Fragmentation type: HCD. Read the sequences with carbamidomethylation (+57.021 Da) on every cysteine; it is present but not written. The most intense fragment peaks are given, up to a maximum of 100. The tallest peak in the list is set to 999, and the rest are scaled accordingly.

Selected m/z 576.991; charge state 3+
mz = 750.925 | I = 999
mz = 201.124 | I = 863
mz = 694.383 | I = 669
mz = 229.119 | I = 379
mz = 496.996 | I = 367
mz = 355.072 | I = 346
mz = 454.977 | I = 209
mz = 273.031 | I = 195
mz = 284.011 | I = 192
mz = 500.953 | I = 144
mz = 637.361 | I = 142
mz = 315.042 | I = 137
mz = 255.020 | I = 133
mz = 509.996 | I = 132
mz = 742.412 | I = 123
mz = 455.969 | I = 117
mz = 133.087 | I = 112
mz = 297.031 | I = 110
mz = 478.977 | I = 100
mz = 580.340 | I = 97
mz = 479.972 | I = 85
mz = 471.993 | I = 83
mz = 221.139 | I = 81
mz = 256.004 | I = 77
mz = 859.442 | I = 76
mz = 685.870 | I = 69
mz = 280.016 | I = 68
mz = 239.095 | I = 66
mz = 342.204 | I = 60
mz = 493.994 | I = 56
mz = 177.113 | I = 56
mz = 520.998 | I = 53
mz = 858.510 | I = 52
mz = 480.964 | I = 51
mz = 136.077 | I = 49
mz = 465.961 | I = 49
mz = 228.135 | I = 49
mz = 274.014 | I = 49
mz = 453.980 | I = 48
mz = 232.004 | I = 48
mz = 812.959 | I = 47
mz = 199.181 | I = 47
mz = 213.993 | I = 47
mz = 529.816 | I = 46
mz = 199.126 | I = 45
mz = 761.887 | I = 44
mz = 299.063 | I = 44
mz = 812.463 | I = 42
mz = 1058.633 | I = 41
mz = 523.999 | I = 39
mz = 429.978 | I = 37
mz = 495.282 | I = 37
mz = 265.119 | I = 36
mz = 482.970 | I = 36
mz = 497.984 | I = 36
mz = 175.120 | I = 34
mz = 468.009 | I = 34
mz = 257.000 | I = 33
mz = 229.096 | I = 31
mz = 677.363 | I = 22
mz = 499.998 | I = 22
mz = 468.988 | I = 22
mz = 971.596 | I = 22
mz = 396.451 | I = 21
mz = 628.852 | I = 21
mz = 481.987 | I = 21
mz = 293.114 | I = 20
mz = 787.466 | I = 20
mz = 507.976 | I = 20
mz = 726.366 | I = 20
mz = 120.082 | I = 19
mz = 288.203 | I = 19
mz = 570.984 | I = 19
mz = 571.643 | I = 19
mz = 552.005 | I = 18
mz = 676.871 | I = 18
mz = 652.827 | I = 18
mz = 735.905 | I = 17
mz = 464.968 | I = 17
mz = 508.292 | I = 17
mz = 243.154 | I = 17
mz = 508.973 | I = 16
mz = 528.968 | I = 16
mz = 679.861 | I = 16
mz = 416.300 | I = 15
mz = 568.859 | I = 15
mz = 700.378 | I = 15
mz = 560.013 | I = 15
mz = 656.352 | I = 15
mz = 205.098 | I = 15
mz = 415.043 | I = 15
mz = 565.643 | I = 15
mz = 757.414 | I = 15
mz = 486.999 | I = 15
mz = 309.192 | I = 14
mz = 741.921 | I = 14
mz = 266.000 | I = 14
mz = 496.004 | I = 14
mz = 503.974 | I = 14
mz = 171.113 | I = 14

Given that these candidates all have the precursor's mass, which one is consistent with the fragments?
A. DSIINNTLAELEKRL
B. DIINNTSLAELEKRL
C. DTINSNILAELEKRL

Option B: DIINNTSLAELEKRL. b and y ions that find a matching peak: 5 for A, 13 for B and 5 for C.

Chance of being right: 99%
Ions assigned: a2 = 201.124, internal-IN = 228.135, internal-NN = 229.096, b2 = 229.119, y2 = 288.203, b3 = 342.204, y3 = 416.300, y13^3+ = 500.953, y9^2+ = 529.816, precursor-H2O^3+ = 570.984, y10^2+ = 580.340, y11-NH3^2+ = 628.852, y11^2+ = 637.361, y12-NH3^2+ = 685.870, y12^2+ = 694.383, y13-H2O^2+ = 741.921, y13-NH3^2+ = 742.412, y13^2+ = 750.925, y6 = 787.466, y7 = 858.510, y8 = 971.596, y9 = 1058.633